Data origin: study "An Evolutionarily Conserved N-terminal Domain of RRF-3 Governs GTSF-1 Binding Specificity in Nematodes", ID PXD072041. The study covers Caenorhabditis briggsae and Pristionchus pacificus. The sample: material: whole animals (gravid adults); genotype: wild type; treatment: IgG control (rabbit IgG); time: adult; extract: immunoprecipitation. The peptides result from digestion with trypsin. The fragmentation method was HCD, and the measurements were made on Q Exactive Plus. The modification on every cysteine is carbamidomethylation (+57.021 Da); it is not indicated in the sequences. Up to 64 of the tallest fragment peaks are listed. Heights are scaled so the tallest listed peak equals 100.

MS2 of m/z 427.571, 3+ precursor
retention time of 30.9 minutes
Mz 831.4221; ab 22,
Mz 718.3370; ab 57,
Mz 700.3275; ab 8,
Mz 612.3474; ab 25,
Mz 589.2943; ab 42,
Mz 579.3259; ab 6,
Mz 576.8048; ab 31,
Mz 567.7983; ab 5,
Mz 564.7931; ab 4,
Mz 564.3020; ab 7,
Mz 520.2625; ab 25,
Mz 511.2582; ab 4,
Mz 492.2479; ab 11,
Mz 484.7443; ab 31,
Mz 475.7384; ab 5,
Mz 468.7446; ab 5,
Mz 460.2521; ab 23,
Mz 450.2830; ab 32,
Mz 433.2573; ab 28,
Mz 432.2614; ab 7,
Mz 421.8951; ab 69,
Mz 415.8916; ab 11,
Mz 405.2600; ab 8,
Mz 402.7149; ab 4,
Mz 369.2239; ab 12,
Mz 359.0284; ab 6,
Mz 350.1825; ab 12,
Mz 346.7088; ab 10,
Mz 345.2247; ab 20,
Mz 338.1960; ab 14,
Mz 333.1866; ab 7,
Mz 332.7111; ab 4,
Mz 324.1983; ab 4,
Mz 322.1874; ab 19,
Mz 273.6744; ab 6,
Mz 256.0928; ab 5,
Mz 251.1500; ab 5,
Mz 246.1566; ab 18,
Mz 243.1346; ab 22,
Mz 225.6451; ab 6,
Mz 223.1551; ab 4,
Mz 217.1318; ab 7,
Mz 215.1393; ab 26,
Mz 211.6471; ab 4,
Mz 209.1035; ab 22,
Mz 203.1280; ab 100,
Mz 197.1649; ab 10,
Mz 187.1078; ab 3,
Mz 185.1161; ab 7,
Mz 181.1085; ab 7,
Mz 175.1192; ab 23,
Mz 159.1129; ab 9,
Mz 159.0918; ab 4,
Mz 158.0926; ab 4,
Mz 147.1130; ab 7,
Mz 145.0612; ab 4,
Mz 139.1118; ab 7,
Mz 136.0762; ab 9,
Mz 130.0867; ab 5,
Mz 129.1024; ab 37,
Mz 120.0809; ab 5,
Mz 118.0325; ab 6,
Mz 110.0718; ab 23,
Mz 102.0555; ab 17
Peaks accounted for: y1 +R = 175.1192 | y2 +A = 246.1566 | y3 +V = 345.2247 | y4 +D = 460.2521 | y5 +E = 589.2943 | y6 +E = 718.3370 | y7 +I = 831.4221 | y8^2 +H = 484.7443 | y9^2 +A = 520.2625 | y10^2 +I = 576.8048 | b4 = 450.2830 | b4^2 = 225.6451 | b6^2 +IE = 346.7088 | b8^2 +ED = 468.7446 | y1-NH3 = 158.0926 | y6-H2O = 700.3275 | y8-H2O^2 = 475.7384 | y9-H2O^2 = 511.2582 | y10-H2O^2 = 567.7983 | b4-NH3 = 433.2573 | b4-NH3^2 = 217.1318 | b5-NH3^2 = 273.6744 | b6-NH3^2 = 338.1960 | b7-NH3^2 = 402.7149 | precursor-NH3^3 = 421.8951 | internal AH-CO = 181.1085 | internal AH = 209.1035 | internal IE-CO = 215.1393 | internal HI-CO = 223.1551 | internal IE = 243.1346 | internal HI = 251.1500 | internal IAH = 322.1874 | imm(E) = 102.0555 | imm(H) = 110.0718
Peptide matches:
1. KIAHIEEDVAR | 0.99
Mods: none; Chemical formula: C55H93N17O18; Calculated mass: 1279.6884 Da; Matched intensity: 65%; Backbone bonds with an ion: 10 of 10; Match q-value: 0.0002; From protein: Ifa-1 (WBGene00093410, A0A2A6D1W1); Organism: Pristionchus pacificus